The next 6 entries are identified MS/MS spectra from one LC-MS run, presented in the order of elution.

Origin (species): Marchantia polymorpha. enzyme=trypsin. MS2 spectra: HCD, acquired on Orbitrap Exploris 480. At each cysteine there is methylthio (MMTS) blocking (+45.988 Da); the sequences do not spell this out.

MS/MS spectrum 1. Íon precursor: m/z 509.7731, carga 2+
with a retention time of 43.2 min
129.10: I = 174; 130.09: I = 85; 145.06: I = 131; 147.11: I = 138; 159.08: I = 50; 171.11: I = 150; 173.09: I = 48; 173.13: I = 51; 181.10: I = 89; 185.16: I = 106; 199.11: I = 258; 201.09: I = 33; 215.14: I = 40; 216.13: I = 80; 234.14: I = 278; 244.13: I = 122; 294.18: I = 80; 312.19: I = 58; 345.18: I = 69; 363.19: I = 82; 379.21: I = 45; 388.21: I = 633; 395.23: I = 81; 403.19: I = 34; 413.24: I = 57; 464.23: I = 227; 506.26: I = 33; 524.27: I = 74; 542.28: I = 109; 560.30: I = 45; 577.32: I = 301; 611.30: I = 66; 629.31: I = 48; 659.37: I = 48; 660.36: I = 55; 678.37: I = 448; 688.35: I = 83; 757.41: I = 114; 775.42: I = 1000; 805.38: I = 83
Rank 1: SGVPTLTESK
Reliability: 99%
Theoretical neutral mass: 1017.5342 Da
Backbone bonds with an ion: 8 of 9
Source protein: Uncharacterized protein (AXG93_2508s1210, A0A176WDG1)
Position in protein: 262-271
Annotation:
y1-H2O	129.10
y1-NH3	130.09
b2	145.06
y1	147.11
int PT-CO	171.11
int PT-H2O	181.10
int PT	199.11
int TL	215.14
a3	216.13
y2	234.14
b3	244.13
int PTL-H2O	294.18
int PTL	312.19
y3-H2O	345.18
y3	363.19
y7-H2O 2+	379.21
y7 2+	388.21
int PTLT	413.24
y4	464.23
int PTLTE	542.28
y5	577.32
int PTLTES	629.31
y6-H2O	660.36
y6	678.37
y7-H2O	757.41
y7	775.42

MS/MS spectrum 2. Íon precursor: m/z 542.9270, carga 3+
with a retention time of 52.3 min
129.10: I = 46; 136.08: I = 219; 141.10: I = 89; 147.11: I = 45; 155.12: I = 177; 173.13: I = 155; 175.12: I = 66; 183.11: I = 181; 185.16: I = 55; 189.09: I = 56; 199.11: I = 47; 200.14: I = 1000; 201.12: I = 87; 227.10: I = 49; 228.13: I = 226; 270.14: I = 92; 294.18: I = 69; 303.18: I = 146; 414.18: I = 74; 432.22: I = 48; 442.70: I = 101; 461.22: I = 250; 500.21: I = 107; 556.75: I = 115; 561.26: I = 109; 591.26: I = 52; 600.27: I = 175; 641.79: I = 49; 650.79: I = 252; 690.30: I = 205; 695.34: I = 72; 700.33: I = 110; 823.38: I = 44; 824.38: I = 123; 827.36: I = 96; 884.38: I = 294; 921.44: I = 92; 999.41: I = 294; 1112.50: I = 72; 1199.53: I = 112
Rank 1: NIVTSLDGHEEEQR
Reliability: 99%
Theoretical neutral mass: 1625.7645 Da
Backbone bonds with an ion: 12 of 13
Source protein: Uncharacterized protein (AXG93_163s1270, A0A176VCA7)
Position in protein: 330-343
Annotation:
int VT-CO	173.13
y1	175.12
int VT-H2O	183.11
int TS	189.09
a2	200.14
int VT	201.12
b2	228.13
y2	303.18
y6 2+	414.18
y3	432.22
y7 2+	442.70
y8 2+	500.21
y9 2+	556.75
y4	561.26
y10-H2O 2+	591.26
y10 2+	600.27
y11-H2O 2+	641.79
y11 2+	650.79
y5	690.30
y12 2+	700.33
y6	827.36
y7	884.38
y8	999.41
y9	1112.50
y10	1199.53

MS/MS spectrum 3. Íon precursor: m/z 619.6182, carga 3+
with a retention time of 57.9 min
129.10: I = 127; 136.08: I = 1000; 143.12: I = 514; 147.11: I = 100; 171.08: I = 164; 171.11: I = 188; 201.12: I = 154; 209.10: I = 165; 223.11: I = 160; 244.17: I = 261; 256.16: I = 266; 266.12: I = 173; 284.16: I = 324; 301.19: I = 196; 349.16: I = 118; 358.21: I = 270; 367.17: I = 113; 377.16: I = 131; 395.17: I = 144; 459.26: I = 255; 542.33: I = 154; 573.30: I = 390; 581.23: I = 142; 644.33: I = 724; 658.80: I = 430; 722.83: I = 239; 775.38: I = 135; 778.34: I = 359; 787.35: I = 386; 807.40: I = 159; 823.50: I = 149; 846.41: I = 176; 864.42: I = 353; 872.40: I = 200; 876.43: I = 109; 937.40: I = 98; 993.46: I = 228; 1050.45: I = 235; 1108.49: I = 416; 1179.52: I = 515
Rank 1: [+42.0106]-AGLEGAHADEGYANTGGPK
Reliability: 99%
Theoretical neutral mass: 1855.8337 Da
Backbone bonds with an ion: 17 of 18
Source protein: Caprin-1 dimerization domain-containing protein (AXG93_3472s1110, A0A176WQA0)
Position in protein: 2-20
Annotation:
y1-H2O	129.10
immonium Y	136.08
int GL-CO	143.12
y1	147.11
b2	171.08
int GL	171.11
int AH	209.10
y2	244.17
a3	256.16
int GAH	266.12
b3	284.16
y3	301.19
y4	358.21
int EGAH	395.17
y5	459.26
y6	573.30
y7	644.33
y13 2+	658.80
y15 2+	722.83
y16-H2O 2+	778.34
y16 2+	787.35
y8	807.40
y9-H2O	846.41
y9	864.42
y18 2+	872.40
y10	993.46
b11	1050.45
y11	1108.49
y12	1179.52

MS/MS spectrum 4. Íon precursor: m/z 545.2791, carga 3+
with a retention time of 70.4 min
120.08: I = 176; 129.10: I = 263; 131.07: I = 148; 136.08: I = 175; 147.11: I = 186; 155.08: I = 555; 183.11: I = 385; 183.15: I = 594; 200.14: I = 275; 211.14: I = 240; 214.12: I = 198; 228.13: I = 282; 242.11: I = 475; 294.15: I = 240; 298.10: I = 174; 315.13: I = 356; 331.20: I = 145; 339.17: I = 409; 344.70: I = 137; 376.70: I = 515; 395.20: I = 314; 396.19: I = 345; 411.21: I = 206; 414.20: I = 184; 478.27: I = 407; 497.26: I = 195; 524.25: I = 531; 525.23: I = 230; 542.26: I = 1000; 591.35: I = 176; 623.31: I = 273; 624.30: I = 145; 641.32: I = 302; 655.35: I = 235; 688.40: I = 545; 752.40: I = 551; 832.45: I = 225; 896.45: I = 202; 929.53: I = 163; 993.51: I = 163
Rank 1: QVQGEVPGSPIFTM[+15.9949]K
Reliability: 98%
Theoretical neutral mass: 1632.8181 Da
Backbone bonds with an ion: 9 of 14
Source protein: Uncharacterized protein (AXG93_399s1250, A0A176WL04)
Position in protein: 248-262
Annotation:
immonium F	120.08
y1-H2O	129.10
y1	147.11
int PG	155.08
int PI-CO	183.15
a2	200.14
int PI	211.14
b2	228.13
int PGS	242.11
y2	294.15
int QGE	315.13
y3-CH4SO	331.20
b3-NH3	339.17
y6-CH4SO 2+	344.70
y6 2+	376.70
y3	395.20
b4-NH3	396.19
y7-H2O 2+	411.21
int VQGE	414.20
y4-CH4SO	478.27
y9 2+	497.26
b5-H2O	524.25
b5-NH3	525.23
b5	542.26
y5-CH4SO	591.35
b6-H2O	623.31
b6-NH3	624.30
b6	641.32
y5	655.35
y6-CH4SO	688.40
y6	752.40
y8-CH4SO	832.45
y8	896.45
y9	993.51

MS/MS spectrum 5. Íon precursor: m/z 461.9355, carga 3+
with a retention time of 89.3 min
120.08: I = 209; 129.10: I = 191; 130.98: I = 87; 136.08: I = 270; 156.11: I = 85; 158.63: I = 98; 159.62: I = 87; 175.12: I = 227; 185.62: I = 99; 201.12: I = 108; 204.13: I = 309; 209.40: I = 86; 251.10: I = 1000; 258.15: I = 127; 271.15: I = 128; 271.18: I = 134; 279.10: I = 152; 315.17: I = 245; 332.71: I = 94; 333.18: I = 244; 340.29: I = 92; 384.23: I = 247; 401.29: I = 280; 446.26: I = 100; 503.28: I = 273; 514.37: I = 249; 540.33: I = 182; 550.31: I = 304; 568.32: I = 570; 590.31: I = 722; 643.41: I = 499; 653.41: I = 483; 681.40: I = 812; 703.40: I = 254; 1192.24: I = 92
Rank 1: NRLPSLLSGLEGK
Reliability: 99%
Theoretical neutral mass: 1382.7882 Da
Backbone bonds with an ion: 9 of 12
Source protein: dynamin GTPase (AXG93_1838s1110, A0A176WGT2)
Position in protein: 302-314
Annotation:
y1-H2O	129.10
int SL	201.12
y2	204.13
int LSG	258.15
b2	271.15
y3-H2O	315.17
y3	333.18
b3	384.23
y4	446.26
y5	503.28
a5	540.33
b5-H2O	550.31
b5	568.32
y6	590.31
a6	653.41
b6	681.40
y7	703.40

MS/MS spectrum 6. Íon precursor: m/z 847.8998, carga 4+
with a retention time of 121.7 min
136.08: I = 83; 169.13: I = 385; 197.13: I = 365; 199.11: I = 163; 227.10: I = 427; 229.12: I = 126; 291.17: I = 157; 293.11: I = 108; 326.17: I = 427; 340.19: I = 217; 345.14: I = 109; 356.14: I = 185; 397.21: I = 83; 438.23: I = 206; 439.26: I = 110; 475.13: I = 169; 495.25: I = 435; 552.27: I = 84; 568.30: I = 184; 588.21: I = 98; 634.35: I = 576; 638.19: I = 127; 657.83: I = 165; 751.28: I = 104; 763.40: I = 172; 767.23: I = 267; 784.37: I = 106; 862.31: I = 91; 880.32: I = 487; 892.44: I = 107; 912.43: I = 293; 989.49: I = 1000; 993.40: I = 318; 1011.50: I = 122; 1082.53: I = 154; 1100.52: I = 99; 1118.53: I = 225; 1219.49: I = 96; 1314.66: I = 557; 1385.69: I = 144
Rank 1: IDDDEYEIPELVESEQVAPVEPEEPVFSGK
Reliability: 99%
Theoretical neutral mass: 3387.5770 Da
Backbone bonds with an ion: 14 of 29
Annotation:
immonium Y	136.08
int PV-CO	169.13
int PV	197.13
int PE-CO	199.11
int PE	227.10
b2	229.12
y3	291.17
int EY	293.11
int PVE	326.17
int EIP	340.19
int SEQ	345.14
int EPE	356.14
int APVE	397.21
y4	438.23
int PELV	439.26
int DDDE	475.13
y9 2+	495.25
int PVEPE	552.27
int PELVE	568.30
b5	588.21
y6	634.35
y12 2+	657.83
b6	751.28
y7	763.40
b7-H2O	862.31
b7	880.32
y8	892.44
y9	989.49
b8	993.40
y10-H2O	1100.52
y10	1118.53
y12	1314.66
y13	1385.69